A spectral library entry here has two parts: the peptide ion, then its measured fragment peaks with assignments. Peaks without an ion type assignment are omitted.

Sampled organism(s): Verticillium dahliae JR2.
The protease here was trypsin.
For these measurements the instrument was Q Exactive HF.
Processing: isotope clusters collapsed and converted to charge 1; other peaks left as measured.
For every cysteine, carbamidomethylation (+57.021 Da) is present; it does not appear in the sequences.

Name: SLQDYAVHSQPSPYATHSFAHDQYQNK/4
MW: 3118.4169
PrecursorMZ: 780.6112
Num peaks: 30
225.10 34 HS internal
226.12 14 QP internal
242.15 27 LQ internal
244.09 43 QD internal
261.15 69 y_2+
279.10 28 DY internal
332.16 10 y_5-NH3++
350.14 38 DYA internal
353.16 41 HSQ internal
372.19 27 y_3-NH3+
389.21 16 y_3+
444.21 15 b_4+
478.19 29 QDYA internal
552.28 36 y_4+
663.31 15 y_5-NH3+
680.33 56 y_5+
795.36 66 y_6+
895.40 14 y_15-NH3++
914.42 10 y_7-H2O+
932.42 54 y_7+
1003.45 38 y_8+
1051.47 28 y_18-NH3++
1129.53 10 b_10+
1150.52 41 y_9+
1237.56 100 y_10+
1374.61 45 y_11+
1806.82 72 y_15+
1990.89 99 y_17+
2343.04 23 y_20+
2901.27 18 y_25-H2O+
Match probability: 0.99

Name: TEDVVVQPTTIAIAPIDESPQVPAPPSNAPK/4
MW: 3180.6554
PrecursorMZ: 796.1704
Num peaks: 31
226.12 20 QP internal
231.10 9 b_2+
244.16 3 y_2+
266.15 2 PAP internal
314.17 3 DVV internal
325.19 8 VQP internal
326.17 10 PID internal
346.12 18 b_3+
397.21 2 APID internal
413.24 2 DVVV internal
417.20 8 a_4+
439.74 2 y_9++
445.19 14 b_4+
455.22 4 PIDE internal
467.22 10 PPSNA internal
484.28 2 PTTIA internal
526.25 3 b_5-H2O+
542.25 15 PIDES internal
544.26 11 b_5+
613.33 4 y_6+
625.31 3 b_6-H2O+
643.33 10 b_6+
710.38 75 y_7+
771.39 7 b_7+
781.41 2 y_8+
860.46 3 y_9-H2O+
878.47 100 y_9+
977.54 3 y_10+
1070.53 2 b_10+
1202.64 14 y_12+
1254.65 4 b_12+
Match probability: 0.99